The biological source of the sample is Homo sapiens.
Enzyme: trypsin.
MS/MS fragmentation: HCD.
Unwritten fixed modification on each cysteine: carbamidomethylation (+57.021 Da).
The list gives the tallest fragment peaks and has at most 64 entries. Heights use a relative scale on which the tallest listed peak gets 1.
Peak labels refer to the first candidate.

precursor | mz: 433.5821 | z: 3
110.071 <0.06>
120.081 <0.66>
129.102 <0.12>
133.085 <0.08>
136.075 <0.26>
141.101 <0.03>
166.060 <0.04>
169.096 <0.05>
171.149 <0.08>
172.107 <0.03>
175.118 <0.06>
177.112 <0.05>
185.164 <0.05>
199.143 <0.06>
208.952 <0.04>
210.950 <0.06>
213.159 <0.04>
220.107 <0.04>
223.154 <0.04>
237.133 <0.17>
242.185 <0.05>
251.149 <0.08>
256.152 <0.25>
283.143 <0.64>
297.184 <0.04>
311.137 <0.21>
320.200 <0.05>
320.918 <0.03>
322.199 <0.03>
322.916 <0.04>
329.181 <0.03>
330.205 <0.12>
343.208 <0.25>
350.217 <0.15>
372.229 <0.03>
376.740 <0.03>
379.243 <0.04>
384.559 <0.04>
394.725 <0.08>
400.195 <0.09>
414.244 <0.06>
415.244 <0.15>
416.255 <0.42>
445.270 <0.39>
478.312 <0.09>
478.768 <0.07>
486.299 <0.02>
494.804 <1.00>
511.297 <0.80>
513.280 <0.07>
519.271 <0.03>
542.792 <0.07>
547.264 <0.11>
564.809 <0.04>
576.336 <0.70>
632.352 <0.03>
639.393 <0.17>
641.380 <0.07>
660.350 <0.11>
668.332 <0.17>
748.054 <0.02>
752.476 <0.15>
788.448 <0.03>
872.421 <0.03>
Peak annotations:
175.12: y1
343.21: y3
172.11: y3++
414.24: y4
511.30: y5
256.15: y5++
639.39: y6
320.20: y6++
752.48: y7
376.74: y7++
445.27: y8++
297.18: y8+++
494.80: y9++
330.21: y9+++
576.34: y10++
384.56: y10+++
311.14: b2
547.26: b4
660.35: b5
788.45: b6
394.73: b6++
478.77: b8++
283.14: a2
519.27: a4
632.35: a5
141.10: int. PA-CO
169.10: int. PA
223.15: int. HI-CO
237.13: int. VH
242.19: int. IK
251.15: int. HI
350.22: int. VHI
379.24: int. HIK
400.20: int. YVH
478.31: int. VHIK
513.28: int. YVHI
110.07: imm. H
120.08: imm. F
136.08: imm. Y
Likeliest peptide: FYVHIKPAPAR
Confidence in the match: secure
Modified residues: none
Theoretical neutral mass: 1297.7295 Da
Precursor mass error: -3.9 ppm
Intensity explained: 80%
Bond coverage: 9 of 10
Source protein: F-BAR domain only protein 1 (FCHO1, O14526)
Taxon: Homo sapiens
Measured neutral mass: 1297.724 Da